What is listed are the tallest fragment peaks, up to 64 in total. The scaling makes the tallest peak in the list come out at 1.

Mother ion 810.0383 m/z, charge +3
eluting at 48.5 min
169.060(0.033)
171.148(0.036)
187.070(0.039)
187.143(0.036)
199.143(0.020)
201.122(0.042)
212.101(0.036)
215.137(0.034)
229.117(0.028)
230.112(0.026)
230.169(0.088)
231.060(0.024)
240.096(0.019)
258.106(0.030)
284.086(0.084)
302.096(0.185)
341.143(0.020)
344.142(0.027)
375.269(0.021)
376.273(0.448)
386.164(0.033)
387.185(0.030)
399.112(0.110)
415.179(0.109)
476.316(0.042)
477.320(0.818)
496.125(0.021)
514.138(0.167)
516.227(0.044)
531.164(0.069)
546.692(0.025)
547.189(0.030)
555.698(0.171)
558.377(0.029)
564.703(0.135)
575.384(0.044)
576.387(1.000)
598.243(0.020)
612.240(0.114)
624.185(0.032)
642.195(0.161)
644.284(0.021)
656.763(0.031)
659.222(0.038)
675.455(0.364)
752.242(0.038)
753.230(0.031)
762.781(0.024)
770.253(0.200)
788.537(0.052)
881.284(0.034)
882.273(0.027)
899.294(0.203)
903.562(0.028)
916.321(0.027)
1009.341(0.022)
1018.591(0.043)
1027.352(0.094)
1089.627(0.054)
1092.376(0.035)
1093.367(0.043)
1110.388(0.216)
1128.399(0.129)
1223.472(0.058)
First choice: [+42.0106]-S[+79.9663]GDDDQQEQTIADDLVVTK[+229.1629] (99%)
PTMs: acetylation on the N-terminus, phosphorylation on S1 and a TMT 6/10/11-plex tag on K19
Formula: C94[13C]4H160N24[15N]O44P
Calculated monoisotopic mass: 2427.0893 Da
Error: +1.5 ppm
Cleavages seen: 8 of 18
Protein match: Proliferation-associated 2G4, b (pa2g4b, Q6PHD8)
Residues: 2-20
Taxon: Danio rerio
Labelled peaks:
576.387 y3+
477.320 y2+
376.273 y1+
675.455 y4+
899.294 b8-H3PO4+
770.253 b7-H3PO4+
302.096 ADD internal
514.138 b5-H3PO4+
642.195 b6-H3PO4+
1128.399 b10-H3PO4+
399.112 b4-H3PO4+
415.179 IADD internal
1027.352 b9-H3PO4+
230.169 intact tag
284.086 b3-H3PO4+
1089.627 y8+
788.537 y5+
1018.591 y7+
201.122 VT internal
187.070 AD internal
187.143 TI-CO internal
171.148 VV-CO internal
212.101 QT-H2O internal
215.137 TI internal
169.060 b2-H3PO4+
386.164 QQE internal
258.106 QE internal
558.377 y3-H2O+
229.117 DL internal
903.562 y6+
344.142 DDL internal
230.112 QT internal
231.060 DD internal
199.143 VV internal
240.096 QE-H2O internal

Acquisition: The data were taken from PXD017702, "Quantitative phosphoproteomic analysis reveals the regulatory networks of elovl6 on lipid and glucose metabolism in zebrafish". Sample: Danio rerio. Experimental condition: material: liver; extract: IMAC phosphopeptide enrichment; tmt mix: wild type and elovl6 knockout livers. The protease here was trypsin. How were the spectra acquired? On Q Exactive Plus, using HCD.